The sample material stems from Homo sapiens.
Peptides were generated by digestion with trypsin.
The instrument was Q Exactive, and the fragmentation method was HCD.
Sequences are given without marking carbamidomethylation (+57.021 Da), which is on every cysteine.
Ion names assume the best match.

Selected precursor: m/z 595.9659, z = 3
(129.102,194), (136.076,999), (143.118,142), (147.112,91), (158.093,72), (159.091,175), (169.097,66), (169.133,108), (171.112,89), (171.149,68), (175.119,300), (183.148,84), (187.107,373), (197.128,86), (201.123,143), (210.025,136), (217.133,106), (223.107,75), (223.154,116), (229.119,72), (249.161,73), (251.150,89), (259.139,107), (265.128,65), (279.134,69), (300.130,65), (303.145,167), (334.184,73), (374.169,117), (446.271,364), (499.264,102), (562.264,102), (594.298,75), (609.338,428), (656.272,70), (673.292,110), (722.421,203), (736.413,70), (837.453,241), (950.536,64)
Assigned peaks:
- immonium Y, 136.076
- int(GI-CO), 143.118
- y(1)-NH3, 158.093
- int(GI), 171.112
- y(1), 175.119
- int(LD-CO), 201.123
- a(2), 217.133
- int(LD), 229.119
- y(2)-NH3, 259.139
- int(NGQ), 300.130
- b(3), 374.169
- y(4), 446.271
- y(5), 609.338
- b(6)-NH3, 656.272
- b(6), 673.292
- y(6), 722.421
- y(7), 837.453
- y(8), 950.536
Assignment: PFENGQYLDIYGITR - 99%
Formula: C82H120N20O25
Cleavages seen: 8 of 14
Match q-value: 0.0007
Observed mass: 1784.876 Da
Residues the ladder does not order: P1-E3, N4-Q6, G12-T14